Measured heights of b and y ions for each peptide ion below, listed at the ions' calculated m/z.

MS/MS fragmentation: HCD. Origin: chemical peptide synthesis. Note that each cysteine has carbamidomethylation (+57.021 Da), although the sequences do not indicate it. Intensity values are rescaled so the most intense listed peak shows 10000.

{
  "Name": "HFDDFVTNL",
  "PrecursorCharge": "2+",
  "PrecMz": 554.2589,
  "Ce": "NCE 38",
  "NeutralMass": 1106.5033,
  "x": [132.1019, 246.1448, 285.1346, 347.1925, 400.1616, 431.6901, 515.1885, 662.2569, 761.3253, 976.4159],
  "ab": [1425, 1324, 5166, 285, 1625, 228, 8994, 10000, 1885, 107],
  "annotation": ["y1", "y2", "b2", "y3", "b3", "b7^2+", "b4", "b5", "b6", "b8"]
}

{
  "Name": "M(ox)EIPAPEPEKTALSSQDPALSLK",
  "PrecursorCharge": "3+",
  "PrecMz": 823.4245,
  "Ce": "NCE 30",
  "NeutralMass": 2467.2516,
  "x": [147.1128, 277.0853, 347.2289, 390.1693, 460.3130, 558.2592, 628.4028, 743.4298, 842.9594, 871.4883, 956.0071, 958.5204, 991.5257, 1040.0520, 1045.5524, 1096.5941, 1158.6365, 1229.6736, 1330.7213],
  "ab": [522, 4495, 953, 7886, 217, 142, 3855, 696, 2119, 202, 3774, 726, 874, 10000, 1700, 534, 999, 208, 547],
  "annotation": ["y1", "b2", "y3", "b3", "y4", "b5", "y6", "y7", "y16^2+", "y8", "y18^2+", "y9", "y19^2+", "y20^2+", "y10", "y21^2+", "y11", "y12", "y13"]
}

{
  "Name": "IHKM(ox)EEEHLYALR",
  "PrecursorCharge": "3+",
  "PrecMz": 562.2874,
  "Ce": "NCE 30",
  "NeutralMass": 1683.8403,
  "x": [175.1190, 251.1503, 359.2401, 379.2452, 386.7269, 451.2481, 515.7695, 522.3035, 525.7373, 582.2793, 635.3875, 653.8085, 663.8110, 699.3295, 717.8559, 772.4464, 784.3658, 786.3854, 901.4890, 913.4084, 1159.5742],
  "ab": [1964, 7999, 1012, 229, 2310, 662, 259, 6984, 2484, 1117, 5193, 3416, 231, 361, 10000, 1179, 772, 1204, 573, 707, 368],
  "annotation": ["y1", "b2", "y3", "b3", "y6^2+", "y7^2+", "y8^2+", "y4", "b8^2+", "b9^2+", "y5", "y10^2+", "b10^2+", "b11^2+", "y11^2+", "y6", "b6", "y12^2+", "y7", "b7", "y9"]
}

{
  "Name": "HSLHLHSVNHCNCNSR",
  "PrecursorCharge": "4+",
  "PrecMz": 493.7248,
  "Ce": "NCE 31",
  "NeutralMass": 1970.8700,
  "x": [175.1190, 225.0982, 238.1242, 338.1823, 363.1957, 376.1939, 405.6527, 456.2459, 462.1913, 474.1822, 475.2412, 499.8860, 513.2674, 531.2036, 536.2245, 545.5723, 581.7969, 588.3253, 612.2776, 624.2538, 650.2675, 692.7833, 810.2982, 1061.4000],
  "ab": [472, 1809, 1573, 1599, 523, 447, 1409, 384, 3308, 748, 10000, 625, 2690, 1251, 2018, 1460, 655, 2009, 1754, 4097, 4556, 3015, 2998, 389],
  "annotation": ["y1", "b2", "b4^2+", "b3", "b6^2+", "y3", "y6^2+", "b8^2+", "y11^3+", "y7^2+", "b4", "y12^3+", "b9^2+", "y8^2+", "y4", "y13^3+", "b10^2+", "b5", "y15^3+", "y10^2+", "y5", "y11^2+", "y6", "y8"]
}